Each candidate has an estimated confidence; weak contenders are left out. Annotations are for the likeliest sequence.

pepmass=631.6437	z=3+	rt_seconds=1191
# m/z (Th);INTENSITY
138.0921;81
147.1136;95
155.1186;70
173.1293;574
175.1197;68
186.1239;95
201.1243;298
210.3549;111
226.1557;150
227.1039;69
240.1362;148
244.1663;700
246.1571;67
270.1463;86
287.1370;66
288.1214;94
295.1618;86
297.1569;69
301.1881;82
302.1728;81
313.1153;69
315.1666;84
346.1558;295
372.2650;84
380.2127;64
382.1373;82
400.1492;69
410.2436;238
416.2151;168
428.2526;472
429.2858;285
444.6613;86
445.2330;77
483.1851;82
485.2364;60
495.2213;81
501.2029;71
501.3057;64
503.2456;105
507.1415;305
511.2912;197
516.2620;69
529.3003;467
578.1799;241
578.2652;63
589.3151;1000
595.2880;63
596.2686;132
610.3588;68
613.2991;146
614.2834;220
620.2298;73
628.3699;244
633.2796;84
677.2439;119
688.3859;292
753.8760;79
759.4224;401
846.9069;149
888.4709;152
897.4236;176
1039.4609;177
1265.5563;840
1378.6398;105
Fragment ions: 147.1136 [y1+], 173.1293 [a2+], 186.1239 [int(GK)], 201.1243 [b2+], 226.1557 [y2-H2O+], 227.1039 [int(PE)], 240.1362 [b3-H2O+], 244.1663 [y2+], 288.1214 [int(TGE)], 295.1618 [y5++], 297.1569 [int(GEK-H2O)], 315.1666 [int(GEK)], 346.1558 [int(C[Carbamidomethyl]GK)], 372.2650 [y3+], 380.2127 [y7++], 416.2151 [int(TGEK)], 428.2526 [int(GEKL)], 429.2858 [y4+], 507.1415 [int(PEC[Trioxidation]E)], 578.1799 [int(PEC[Trioxidation]EA)], 589.3151 [y5+], 610.3588 [b6-H2O+], 628.3699 [b6+], 633.2796 [y11++], 677.2439 [int(PEC[Trioxidation]EAV)], 688.3859 [y6+], 753.8760 [y13++], 759.4224 [y7+], 846.9069 [y15++], 888.4709 [y8+], 897.4236 [y16++], 1039.4609 [y9+], 1265.5563 [y11+], 1378.6398 [y12+]
Top hit: VTGEKLPEC[Trioxidation]EAVC[Carbamidomethyl]GKPK
ID confidence: 0.90
Elemental formula: C78H133N21O29S2; Calculated mass: 1891.9019 Da; Mass error: +3.9 ppm; Explained intensity: 72%; Cleavages seen: 14 of 16; Measured neutral mass: 1891.909 Da; Order not fixed by the main ion series: G3-E4, P7-E8

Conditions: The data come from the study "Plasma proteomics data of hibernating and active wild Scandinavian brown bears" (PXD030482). The sample was obtained from Ursus arctos arctos. Recorded for this sample: material: blood plasma (EDTA); extract: 50K MWCO filter permeate. Peptides were produced with trypsin as the protease. The peptide ions were fragmented by HCD; the mass spectrometer was Q Exactive HF.